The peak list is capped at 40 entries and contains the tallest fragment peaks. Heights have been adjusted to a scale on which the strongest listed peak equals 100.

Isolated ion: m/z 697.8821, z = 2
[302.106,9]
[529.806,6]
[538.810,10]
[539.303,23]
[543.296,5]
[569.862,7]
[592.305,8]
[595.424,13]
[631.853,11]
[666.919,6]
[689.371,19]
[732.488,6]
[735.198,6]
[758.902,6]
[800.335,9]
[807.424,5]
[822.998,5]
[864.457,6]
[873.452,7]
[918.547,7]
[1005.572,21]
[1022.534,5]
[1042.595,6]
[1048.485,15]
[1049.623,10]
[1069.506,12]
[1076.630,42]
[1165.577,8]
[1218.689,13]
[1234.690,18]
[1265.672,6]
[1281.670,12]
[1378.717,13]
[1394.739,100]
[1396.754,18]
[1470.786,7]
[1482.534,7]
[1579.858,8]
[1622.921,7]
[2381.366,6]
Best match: LVLIRHGESAWN (0.99)
Elemental formula: C63H99N19O17
Theoretical neutral mass: 1393.7466 Da
Precursor mass error: +2.2 ppm
Matched intensity: 35%
Backbone bonds with an ion: 8 of 11
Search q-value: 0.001
From protein: Phosphoglycerate mutase 1 (Pgam1, Q9DBJ1)
Residues: 6-17
Species: Mus musculus
Observed mass: 1393.750 Da
Peak annotations: 529.81 b10-H2O^2, 538.81 b10^2, 595.42 b5, 631.85 b11^2, 689.37 p-NH3^2, 732.49 b6, 800.34 y7, 918.55 b8, 1005.57 b9, 1069.51 y9, 1076.63 b10, 1165.58 y10-NH3, 1281.67 y11

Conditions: Biological source: Mus musculus. The samples were not digested with a protease. The peptides were measured on timsTOF Pro.